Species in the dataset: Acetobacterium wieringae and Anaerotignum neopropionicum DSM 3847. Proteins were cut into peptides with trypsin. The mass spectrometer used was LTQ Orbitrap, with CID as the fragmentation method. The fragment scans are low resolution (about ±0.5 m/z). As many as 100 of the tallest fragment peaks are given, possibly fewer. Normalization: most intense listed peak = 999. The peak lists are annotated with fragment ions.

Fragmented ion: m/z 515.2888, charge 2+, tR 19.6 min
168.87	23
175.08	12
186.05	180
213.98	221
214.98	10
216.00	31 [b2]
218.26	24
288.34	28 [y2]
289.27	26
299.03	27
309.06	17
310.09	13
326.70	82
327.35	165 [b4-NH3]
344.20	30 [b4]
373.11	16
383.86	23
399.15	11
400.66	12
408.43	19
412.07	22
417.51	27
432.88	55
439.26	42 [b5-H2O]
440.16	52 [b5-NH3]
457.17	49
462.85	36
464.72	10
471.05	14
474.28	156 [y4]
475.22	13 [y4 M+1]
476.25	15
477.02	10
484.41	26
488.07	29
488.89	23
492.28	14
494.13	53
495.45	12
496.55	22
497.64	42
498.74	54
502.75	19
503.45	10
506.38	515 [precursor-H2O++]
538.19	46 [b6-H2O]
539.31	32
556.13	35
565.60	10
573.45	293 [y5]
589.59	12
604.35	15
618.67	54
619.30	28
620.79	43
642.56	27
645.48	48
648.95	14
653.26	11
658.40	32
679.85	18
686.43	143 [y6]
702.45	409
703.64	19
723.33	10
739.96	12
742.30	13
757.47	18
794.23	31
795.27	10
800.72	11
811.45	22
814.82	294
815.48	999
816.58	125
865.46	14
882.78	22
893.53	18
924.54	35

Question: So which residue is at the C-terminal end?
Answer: Arginine, symbol R.

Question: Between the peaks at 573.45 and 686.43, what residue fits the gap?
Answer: A residue mass of 113.08, that of leucine or isoleucine (L/I), matches the observed gap of 112.98.

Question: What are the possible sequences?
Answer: TNGAIVGELR (0.99)

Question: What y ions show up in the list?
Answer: y2, y4, y5 and y6.

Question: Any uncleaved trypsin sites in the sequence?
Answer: Missed cleavages: none.

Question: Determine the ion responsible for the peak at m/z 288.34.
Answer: What appears at m/z 288.34 is y2, namely the last 2 residues (LR), charge 1+.

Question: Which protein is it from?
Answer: FAD-binding protein (FXB42_16685, A0A5D0WIT0, Acetobacterium wieringae), residues 278 to 287; the same sequence is also encoded elsewhere (other genes: 1).